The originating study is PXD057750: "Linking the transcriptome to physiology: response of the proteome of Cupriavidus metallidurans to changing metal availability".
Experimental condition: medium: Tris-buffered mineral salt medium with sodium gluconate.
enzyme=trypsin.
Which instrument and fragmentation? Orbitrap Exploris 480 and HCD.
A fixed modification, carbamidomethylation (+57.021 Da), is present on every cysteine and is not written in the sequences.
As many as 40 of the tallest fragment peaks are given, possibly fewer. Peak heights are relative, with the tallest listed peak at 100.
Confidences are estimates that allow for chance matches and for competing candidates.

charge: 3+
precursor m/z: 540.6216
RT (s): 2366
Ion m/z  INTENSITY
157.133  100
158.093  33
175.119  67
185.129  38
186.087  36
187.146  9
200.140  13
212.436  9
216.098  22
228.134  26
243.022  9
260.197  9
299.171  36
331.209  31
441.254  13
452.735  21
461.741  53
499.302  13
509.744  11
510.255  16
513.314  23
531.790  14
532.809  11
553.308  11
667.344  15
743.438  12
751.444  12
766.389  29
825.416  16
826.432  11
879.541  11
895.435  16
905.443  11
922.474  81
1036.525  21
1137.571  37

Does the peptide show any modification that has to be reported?
No, none to report.

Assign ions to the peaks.
157.133 → a2
922.474 → y8
175.119 → y1
461.741 → y8^2
185.129 → b2
1137.571 → y10
186.087 → int(NA)
299.171 → b3
158.093 → y1-NH3
766.389 → y14-NH3^2
228.134 → int(LN)
216.098 → int(TN)
452.735 → y8-H2O^2
1036.525 → y9
825.416 → y7
200.140 → int(LN-CO)
553.308 → y4
905.443 → y8-NH3

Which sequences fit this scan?
ALNAITNPGTNSYKR, probability 0.99

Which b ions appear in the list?
b2 and b3.

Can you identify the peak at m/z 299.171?
The annotation at m/z 299.171 is b3, which stands for the first 3 residues (ALN), charge 1+.

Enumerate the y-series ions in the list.
y1, y4, y7, y8, y9 and y10.